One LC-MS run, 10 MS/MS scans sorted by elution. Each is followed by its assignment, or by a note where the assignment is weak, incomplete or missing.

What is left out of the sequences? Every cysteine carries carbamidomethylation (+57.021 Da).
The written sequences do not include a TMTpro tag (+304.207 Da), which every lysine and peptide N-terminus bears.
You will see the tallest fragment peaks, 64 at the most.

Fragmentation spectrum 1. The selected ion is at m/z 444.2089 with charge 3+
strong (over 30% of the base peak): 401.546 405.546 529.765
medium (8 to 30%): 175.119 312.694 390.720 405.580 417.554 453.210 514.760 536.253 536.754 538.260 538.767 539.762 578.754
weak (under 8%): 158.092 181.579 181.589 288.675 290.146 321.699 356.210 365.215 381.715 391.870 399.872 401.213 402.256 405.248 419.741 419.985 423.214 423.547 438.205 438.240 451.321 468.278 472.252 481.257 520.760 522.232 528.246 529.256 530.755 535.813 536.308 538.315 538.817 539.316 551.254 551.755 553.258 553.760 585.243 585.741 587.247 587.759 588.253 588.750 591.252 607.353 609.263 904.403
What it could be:
1. YRSS(ph)YDR: 98%
Chemical formula: C48[13C]7H85N14[15N]2O20P
Observed mass: 1329.605 Da
Residues the ladder does not order: none
Labelled peaks:
158.092,y1-17
175.119,y1
290.146,y2
312.694,b2^2+
356.210,b3^2+
390.720,b4-98^2+
438.205,parent-18^3+
453.210,y3
468.278,b1
472.252,b5-98^2+
522.232,y4-98
529.765,b6-98^2+
578.754,b6^2+
607.353,b2-17
609.263,y5-98

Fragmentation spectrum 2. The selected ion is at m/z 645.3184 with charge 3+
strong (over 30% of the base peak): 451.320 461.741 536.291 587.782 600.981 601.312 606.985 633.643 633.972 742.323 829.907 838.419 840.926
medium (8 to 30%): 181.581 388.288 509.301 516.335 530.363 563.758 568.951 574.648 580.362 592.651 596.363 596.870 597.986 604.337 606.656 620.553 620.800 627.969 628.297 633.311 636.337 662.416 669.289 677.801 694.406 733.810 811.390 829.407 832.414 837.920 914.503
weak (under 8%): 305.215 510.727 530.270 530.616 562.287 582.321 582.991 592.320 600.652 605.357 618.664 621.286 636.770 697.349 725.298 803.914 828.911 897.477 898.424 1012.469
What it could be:
1. NYDNSNNNNEK: 90%
Chemical formula: C67[13C]14H126N20[15N]4O30
Observed mass: 1932.933 Da
Residues the ladder does not order: N1-Y2
Labelled peaks:
305.215,cleaved tag
451.320,y1
562.287,y7^2+
580.362,y2
582.321,b2
694.406,y3
697.349,b3
811.390,b4
898.424,b5
1012.469,b6

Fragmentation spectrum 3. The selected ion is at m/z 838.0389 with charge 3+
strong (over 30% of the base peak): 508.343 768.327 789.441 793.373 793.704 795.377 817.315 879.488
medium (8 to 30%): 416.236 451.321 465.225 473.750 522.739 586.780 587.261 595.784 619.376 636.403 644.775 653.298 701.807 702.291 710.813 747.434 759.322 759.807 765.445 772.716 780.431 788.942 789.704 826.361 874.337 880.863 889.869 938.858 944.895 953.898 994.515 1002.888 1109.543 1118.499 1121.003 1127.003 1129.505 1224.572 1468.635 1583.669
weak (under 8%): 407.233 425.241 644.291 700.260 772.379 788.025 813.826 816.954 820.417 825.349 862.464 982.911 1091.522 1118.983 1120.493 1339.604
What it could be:
1. RVSS(ph)DDEDDDDNEQGK: 50%
2. RVS(ph)SDDEDDDDNEQGK: 50%
Observed mass: 2511.095 Da
Labelled peaks for the leading candidate:
416.236,b5-98^2+
451.321,y1
465.225,b5^2+
473.750,b6-98^2+
508.343,y2
522.739,b6^2+
587.261,b7^2+
595.784,b8-98^2+
619.376,y3-17
636.403,y3
644.775,b8^2+
653.298,b9-98^2+
702.291,b9^2+
710.813,b10-98^2+
747.434,y4-18
759.807,b10^2+
765.445,y4
768.327,b11-98^2+
817.315,b11^2+
825.349,b12-98^2+
862.464,y5-17
874.337,b12^2+
879.488,y5
889.869,b13-98^2+
938.858,b13^2+
953.898,b14-98^2+
994.515,y6
1002.888,b14^2+
1091.522,y7-18
1109.543,y7
1224.572,y8
1339.604,y9
1468.635,y10
1583.669,y11

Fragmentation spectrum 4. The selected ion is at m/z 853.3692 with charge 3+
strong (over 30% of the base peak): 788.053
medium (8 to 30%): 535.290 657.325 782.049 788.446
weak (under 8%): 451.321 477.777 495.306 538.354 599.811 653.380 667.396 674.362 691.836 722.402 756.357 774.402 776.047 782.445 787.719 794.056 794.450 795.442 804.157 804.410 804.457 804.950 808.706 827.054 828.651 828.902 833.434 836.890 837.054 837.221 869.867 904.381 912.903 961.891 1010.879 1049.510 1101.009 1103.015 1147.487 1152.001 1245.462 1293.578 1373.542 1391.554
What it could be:
1. HRNIEDEDS(ph)EES(ph)DSK: 99%
Chemical formula: C85[13C]14H160N24[15N]4O46P2
Observed mass: 2557.086 Da
Residues the ladder does not order: H1-E5, S9-E11
Labelled peaks:
451.321,y1
477.777,b5^2+
535.290,b6^2+
538.354,y2
599.811,b7^2+
653.380,y3
657.325,b8^2+
691.836,b9-98^2+
722.402,y4-98
756.357,b10-98^2+
869.867,b11^2+
904.381,b12-98^2+
961.891,b13-98^2+
1010.879,b13^2+
1147.487,y7-98
1245.462,y7
1391.554,y9-98

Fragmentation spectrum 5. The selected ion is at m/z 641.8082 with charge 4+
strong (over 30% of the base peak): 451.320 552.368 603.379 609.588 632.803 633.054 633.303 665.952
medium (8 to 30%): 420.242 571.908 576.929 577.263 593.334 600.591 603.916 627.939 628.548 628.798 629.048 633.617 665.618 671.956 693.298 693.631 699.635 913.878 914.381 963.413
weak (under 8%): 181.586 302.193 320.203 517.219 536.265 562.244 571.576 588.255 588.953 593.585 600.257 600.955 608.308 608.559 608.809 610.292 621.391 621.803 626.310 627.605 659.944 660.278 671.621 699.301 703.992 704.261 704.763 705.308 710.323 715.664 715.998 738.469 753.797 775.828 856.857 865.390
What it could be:
1. DAHM(ox)NS(ph)LHENYNVSTK: 85%
2. DAHM(ox)NSLHENY(ph)NVSTK: 10%
Chemical formula: C93[13C]14H169N26[15N]4O38PS
Observed mass: 2563.204 Da
Residues the ladder does not order: A2-N10
Labelled peaks for the leading candidate:
320.203,y3^2+
420.242,b1
451.320,y1
517.219,b10^3+
536.265,b7-98^2+
552.368,y2
571.576,b11^3+
571.908,b11^3+ iso1
609.588,b12^3+
621.391,y3-18
671.621,b14^3+
671.956,b14^3+ iso1
705.308,b15^3+
715.664,y15^3+
715.998,y15^3+ iso1
738.469,y4
856.857,b11^2+
913.878,b12^2+
914.381,b12^2+ iso1
963.413,b13^2+

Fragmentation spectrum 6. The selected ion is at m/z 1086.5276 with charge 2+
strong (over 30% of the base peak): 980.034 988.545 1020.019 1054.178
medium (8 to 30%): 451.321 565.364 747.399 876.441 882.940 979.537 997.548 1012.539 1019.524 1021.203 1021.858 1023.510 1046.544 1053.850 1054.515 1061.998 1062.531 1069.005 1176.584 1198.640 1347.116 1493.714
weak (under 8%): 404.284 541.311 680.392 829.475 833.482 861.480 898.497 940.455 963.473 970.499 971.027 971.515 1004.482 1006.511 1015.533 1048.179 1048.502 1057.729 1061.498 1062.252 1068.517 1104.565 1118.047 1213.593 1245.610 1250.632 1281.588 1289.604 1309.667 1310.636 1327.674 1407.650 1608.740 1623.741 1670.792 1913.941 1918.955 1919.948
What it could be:
1. VNNDESVNS(ph)TYNK: 98%
Chemical formula: C76[13C]14H145N20[15N]4O35P
Observed mass: 2171.041 Da
Residues the ladder does not order: N2-D4, V7-N8, T10-Y11
Labelled peaks:
404.284,b1
451.321,y1
565.364,y2
747.399,b4
829.475,y4
876.441,b5
898.497,y5-98
963.473,b6
1012.539,y6-98
1176.584,b8
1198.640,y8-98
1245.610,b9-98
1327.674,y9-98
1407.650,y9-18
1670.792,y12-98

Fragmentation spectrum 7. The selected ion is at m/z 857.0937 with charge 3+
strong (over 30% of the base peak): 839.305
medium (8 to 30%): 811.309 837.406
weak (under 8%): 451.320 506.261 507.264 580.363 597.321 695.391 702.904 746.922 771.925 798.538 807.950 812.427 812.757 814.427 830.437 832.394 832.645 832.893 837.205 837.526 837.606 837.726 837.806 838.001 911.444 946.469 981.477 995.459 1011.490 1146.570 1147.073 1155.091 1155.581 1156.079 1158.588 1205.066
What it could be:
1. YEANESS(ph)NKYDEK: 50%
2. YEANES(ph)SNKYDEK: 40%
Observed mass: 2568.259 Da
Labelled peaks for the leading candidate:
451.320,y1
580.363,y2
597.321,b2
695.391,y3
702.904,y6^2+
911.444,b5
946.469,b11-98^2+
995.459,b11^2+

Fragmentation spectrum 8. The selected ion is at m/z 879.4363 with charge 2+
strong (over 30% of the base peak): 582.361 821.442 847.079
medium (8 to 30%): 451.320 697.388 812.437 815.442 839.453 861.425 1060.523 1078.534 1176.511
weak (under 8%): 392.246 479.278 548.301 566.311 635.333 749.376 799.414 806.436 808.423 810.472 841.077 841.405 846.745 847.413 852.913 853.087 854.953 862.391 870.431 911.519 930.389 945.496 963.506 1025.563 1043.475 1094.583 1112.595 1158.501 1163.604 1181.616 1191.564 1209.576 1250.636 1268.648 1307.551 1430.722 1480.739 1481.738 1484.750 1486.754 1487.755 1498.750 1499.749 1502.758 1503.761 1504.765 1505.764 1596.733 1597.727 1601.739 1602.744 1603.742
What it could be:
1. SSSS(ph)NTIDMK: 65%
2. SSS(ph)SNTIDMK: 30%
Observed mass: 1756.858 Da
Labelled peaks for the leading candidate:
392.246,b1
451.320,y1
479.278,b2
548.301,b3-18
566.311,b3
582.361,y2
635.333,b4-98
697.388,y3
749.376,b5-98
810.472,y4
870.431,parent-18^2+
911.519,y5
930.389,b6-18
963.506,b7-98
1025.563,y6
1043.475,b7-18
1078.534,b8-98
1094.583,y7-98
1158.501,b8-18
1176.511,b8
1181.616,y8-98
1209.576,b9-98
1268.648,y9-98
1307.551,b9

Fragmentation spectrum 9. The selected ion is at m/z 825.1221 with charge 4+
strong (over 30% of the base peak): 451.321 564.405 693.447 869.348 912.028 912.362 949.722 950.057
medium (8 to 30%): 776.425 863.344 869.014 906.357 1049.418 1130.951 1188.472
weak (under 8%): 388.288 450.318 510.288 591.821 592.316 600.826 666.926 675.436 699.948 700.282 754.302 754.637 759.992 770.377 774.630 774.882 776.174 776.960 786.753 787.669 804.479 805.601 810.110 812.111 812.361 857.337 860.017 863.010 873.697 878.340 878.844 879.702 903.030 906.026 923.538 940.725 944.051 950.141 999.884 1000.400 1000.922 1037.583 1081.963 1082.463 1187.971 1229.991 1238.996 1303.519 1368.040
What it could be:
1. EHSNECFT(ph)HNDNEVYNTEELK: 45%
2. EHS(ph)NECFTHNDNEVYNTEELK: 45%
Observed mass: 3296.459 Da
Labelled peaks for the leading candidate:
451.321,y1
510.288,y6-18^2+
564.405,y2
591.821,y7-18^2+
592.316,y7-17^2+
600.826,y7^2+
666.926,b13^3+
675.436,y3-18
693.447,y3
699.948,b14^3+
700.282,b14^3+ iso1
754.302,b15^3+
754.637,b15^3+ iso1
804.479,y4-18
869.014,b18^3+
869.348,b18^3+ iso1
878.340,b11^2+
878.844,b11^2+ iso1
912.028,b19^3+
912.362,b19^3+ iso1
923.538,y5
949.722,b20^3+
950.057,b20^3+ iso1
999.884,b13^2+
1037.583,y6
1049.418,b14^2+
1081.963,b15-98^2+
1082.463,b15-98^2+ iso1
1130.951,b15^2+
1187.971,b16^2+
1188.472,b16^2+ iso1
1229.991,b17-17^2+

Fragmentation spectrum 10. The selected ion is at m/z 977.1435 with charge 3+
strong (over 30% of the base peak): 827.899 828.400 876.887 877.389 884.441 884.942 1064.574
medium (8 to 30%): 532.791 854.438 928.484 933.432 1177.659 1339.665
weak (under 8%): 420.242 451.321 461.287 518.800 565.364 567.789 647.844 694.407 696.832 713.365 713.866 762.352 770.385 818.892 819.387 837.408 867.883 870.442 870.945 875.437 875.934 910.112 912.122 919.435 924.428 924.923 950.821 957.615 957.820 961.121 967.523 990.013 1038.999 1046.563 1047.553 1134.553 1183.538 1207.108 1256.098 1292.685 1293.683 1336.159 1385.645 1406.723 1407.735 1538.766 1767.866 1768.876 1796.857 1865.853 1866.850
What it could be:
1. DKS(ph)DEEMNDIPLCENK: 99%
Chemical formula: C101[13C]21H201N24[15N]6O45PS2
Observed mass: 2928.409 Da
Residues the ladder does not order: K2-D4
Labelled peaks:
420.242,b1
451.321,y1
461.287,b3-98^2+
518.800,b4-98^2+
532.791,y6^2+
565.364,y2
567.789,b4^2+
647.844,b6-98^2+
694.407,y3
696.832,b6^2+
713.365,b7-98^2+
713.866,b7-98^2+ iso1
762.352,b7^2+
770.385,b8-98^2+
827.899,b9-98^2+
828.400,b9-98^2+ iso1
837.408,y4-17
854.438,y4
867.883,b9-18^2+
876.887,b9^2+
877.389,b9^2+ iso1
884.441,b10-98^2+
884.942,b10-98^2+ iso1
924.428,b10-18^2+
924.923,b10-17^2+
933.432,b10^2+
967.523,y5
1046.563,y6-18
1047.553,y6-17
1064.574,y6
1177.659,y7
1292.685,y8
1293.683,y8 iso1
1406.723,y9
1407.735,y9 iso1
1767.866,b10-98
1768.876,b10-98 iso1
1865.853,b10
1866.850,b10 iso1

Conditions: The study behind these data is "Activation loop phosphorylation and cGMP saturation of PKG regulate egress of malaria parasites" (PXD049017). The sample material stems from Plasmodium falciparum 3D7. Sample details: strain: 3D7; material: schizonts; treatment: compound 2 for 2 h then washout for 15 min; extract: phosphopeptides (SMOAC TiO2 and Fe-NTA), high pH reversed-phase fraction; tmt mix: PKG-GFP control, pkg T695A and pkg T695E lines (rapamycin treated), 3 biological x 2 technical replicates; fraction: 4. The protease here was trypsin. Recorded with CID fragmentation (instrument: Orbitrap Eclipse).